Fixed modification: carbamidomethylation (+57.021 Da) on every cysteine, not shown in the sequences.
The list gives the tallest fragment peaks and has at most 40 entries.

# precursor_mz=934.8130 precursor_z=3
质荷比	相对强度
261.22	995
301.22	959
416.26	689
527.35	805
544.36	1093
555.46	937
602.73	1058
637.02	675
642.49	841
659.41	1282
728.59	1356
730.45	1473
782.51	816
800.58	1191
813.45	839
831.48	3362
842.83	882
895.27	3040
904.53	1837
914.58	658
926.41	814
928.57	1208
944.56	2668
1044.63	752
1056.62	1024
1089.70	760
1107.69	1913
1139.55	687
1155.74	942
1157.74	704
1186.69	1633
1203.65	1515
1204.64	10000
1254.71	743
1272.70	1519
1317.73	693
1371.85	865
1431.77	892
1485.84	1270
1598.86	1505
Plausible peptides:
- AKIELSSAQQTDVNLPYITADQN[+0.9840]GPK 0.95
PTMs: deamidation on N23; Elemental formula: C121H196N32O44; Precursor error: +3.2 ppm; Matched intensity: 76%; Cleavages seen: 18 of 25; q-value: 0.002; Observed mass: 2801.417 Da
What each peak is:
301.22 y3
416.26 y4
544.36 y5
659.41 y6
730.45 y7
831.48 y8
944.56 y9
1107.69 y10
1204.64 y11
1317.73 y12
1431.77 y13
555.46 b5
642.49 b6
800.58 b8
928.57 b9
1056.62 b10
1157.74 b11
1272.70 b12
637.02 b12++
1371.85 b13
1485.84 b14
1598.86 b15
527.35 y5-NH3
813.45 y8-H2O
1089.70 y10-H2O
1186.69 y11-H2O
782.51 b8-H2O
1139.55 b11-H2O
1254.71 b12-H2O

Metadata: Experimental condition: run type: fraction series; organism: Candidatus Nanohaloarchaeum antarcticus with Halorubrum lacusprofundi (enrichment co-culture); material: cells (whole cell protein extract); extract: SDS-PAGE gel slice, in-gel trypsin digest; fraction: gel slice 52-95 kDa. Digestion of the proteins employed trypsin. The instrument used was Orbitrap Fusion Lumos. Fragment masses are of low resolution, good to about 0.5 m/z.